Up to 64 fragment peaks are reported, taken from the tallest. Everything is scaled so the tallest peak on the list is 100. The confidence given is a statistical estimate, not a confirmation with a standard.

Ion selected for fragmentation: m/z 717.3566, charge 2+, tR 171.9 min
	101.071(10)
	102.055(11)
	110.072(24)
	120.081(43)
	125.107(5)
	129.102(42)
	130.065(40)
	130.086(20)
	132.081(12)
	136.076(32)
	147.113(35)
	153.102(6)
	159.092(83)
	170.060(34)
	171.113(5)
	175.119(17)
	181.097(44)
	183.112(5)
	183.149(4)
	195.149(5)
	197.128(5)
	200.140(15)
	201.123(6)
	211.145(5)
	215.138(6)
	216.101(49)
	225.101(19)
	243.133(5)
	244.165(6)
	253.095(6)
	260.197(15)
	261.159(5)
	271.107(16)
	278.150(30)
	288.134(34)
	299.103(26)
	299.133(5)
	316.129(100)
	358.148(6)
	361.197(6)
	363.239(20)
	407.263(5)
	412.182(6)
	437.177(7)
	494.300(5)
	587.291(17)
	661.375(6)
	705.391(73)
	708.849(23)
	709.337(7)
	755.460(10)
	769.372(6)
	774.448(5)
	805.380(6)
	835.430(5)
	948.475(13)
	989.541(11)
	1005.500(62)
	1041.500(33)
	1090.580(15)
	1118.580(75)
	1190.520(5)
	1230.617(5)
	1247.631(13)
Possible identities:
1. WELGNEPNSFLK (99%)
PTMs: none
Formula: C66H96N16O20
Calculated mass: 1432.6987 Da
Precursor mass error: -0.0 ppm
Intensity explained: 53%
Cleavages seen: 9 of 11
Protein: Heparanase (HPSE, Q9Y251)
Position in protein: 220-231
Stretches of unproven order: N5-E6, P7-N8
Fragment assignments: 102.055 [E immonium]; 120.081 [F immonium]; 129.102 [y1-H2O]; 130.086 [y1-NH3]; 147.113 [y1]; 159.092 [W immonium]; 171.113 [LG internal]; 215.138 [EL-CO internal]; 243.133 [EL internal]; 260.197 [y2]; 261.159 [FL internal]; 288.134 [a2]; 299.133 [PNS internal]; 316.129 [b2]; 407.263 [y3]; 494.300 [y4]; 705.391 [y6]; 708.849 [precursor-NH3^2]; 948.475 [y8]; 1005.500 [y9]; 1118.580 [y10]; 1247.631 [y11]

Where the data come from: Sample from Homo sapiens. These are HCD spectra.